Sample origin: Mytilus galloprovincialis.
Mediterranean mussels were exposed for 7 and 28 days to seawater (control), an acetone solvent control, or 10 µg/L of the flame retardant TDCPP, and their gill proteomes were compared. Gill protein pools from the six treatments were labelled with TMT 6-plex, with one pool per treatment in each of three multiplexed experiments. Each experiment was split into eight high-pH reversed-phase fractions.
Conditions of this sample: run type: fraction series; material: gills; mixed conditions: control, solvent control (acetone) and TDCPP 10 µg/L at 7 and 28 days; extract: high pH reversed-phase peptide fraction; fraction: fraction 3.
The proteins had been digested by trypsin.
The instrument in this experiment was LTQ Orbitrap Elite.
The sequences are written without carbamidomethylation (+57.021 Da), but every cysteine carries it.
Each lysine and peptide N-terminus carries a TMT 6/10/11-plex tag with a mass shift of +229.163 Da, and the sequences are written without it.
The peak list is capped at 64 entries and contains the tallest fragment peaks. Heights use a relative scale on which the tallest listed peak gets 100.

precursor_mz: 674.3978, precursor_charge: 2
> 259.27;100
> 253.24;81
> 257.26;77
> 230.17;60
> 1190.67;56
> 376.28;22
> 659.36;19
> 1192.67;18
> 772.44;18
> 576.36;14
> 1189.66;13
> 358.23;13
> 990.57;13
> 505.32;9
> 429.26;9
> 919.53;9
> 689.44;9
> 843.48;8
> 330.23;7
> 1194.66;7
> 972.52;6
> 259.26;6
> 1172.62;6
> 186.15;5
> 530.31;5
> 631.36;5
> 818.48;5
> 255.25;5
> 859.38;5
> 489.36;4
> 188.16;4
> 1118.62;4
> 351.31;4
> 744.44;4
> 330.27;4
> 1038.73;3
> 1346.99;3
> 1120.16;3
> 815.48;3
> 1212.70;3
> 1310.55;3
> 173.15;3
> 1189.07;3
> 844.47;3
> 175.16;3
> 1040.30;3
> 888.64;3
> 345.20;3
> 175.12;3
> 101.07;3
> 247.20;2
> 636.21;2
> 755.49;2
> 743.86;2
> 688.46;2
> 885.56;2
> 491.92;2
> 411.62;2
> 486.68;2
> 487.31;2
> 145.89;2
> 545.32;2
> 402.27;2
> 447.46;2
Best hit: QATELAEK [0.99]
Modified residues: only the fixed ones | Calculated monoisotopic mass: 1346.7811 Da | Error: -0.1 ppm | Intensity explained: 34% | Bonds covered: 7 of 7 | Residues the ladder does not order: none
Peak assignments:
> 259.27;100 (?)
> 253.24;81 (?)
> 257.26;77 (?)
> 230.17;60 (intact tag)
> 1190.67;56 (?)
> 376.28;22 (y1)
> 659.36;19 (b4)
> 1192.67;18 (?)
> 772.44;18 (b5)
> 576.36;14 (y3)
> 1189.66;13 (?)
> 358.23;13 (b1)
> 990.57;13 (y7)
> 505.32;9 (y2)
> 429.26;9 (b2)
> 919.53;9 (y6)
> 689.44;9 (y4)
> 843.48;8 (b6)
> 330.23;7 (a1)
> 1194.66;7 (?)
> 972.52;6 (b7)
> 259.26;6 (?)
> 1172.62;6 (?)
> 186.15;5 (?)
> 530.31;5 (b3)
> 631.36;5 (a4)
> 818.48;5 (y5)
> 255.25;5 (?)
> 859.38;5 (?)
> 489.36;4 (?)
> 188.16;4 (?)
> 1118.62;4 (?)
> 351.31;4 (?)
> 744.44;4 (a5)
> 330.27;4 (?)
> 1038.73;3 (?)
> 1346.99;3 (?)
> 1120.16;3 (?)
> 815.48;3 (a6)
> 1212.70;3 (?)
> 1310.55;3 (?)
> 173.15;3 (?)
> 1189.07;3 (?)
> 844.47;3 (?)
> 175.16;3 (?)
> 1040.30;3 (?)
> 888.64;3 (?)
> 345.20;3 (?)
> 175.12;3 (?)
> 101.07;3 (imm(Q))
> 247.20;2 (?)
> 636.21;2 (?)
> 755.49;2 (?)
> 743.86;2 (?)
> 688.46;2 (?)
> 885.56;2 (?)
> 491.92;2 (?)
> 411.62;2 (?)
> 486.68;2 (?)
> 487.31;2 (y2-H2O)
> 145.89;2 (?)
> 545.32;2 (?)
> 402.27;2 (?)
> 447.46;2 (?)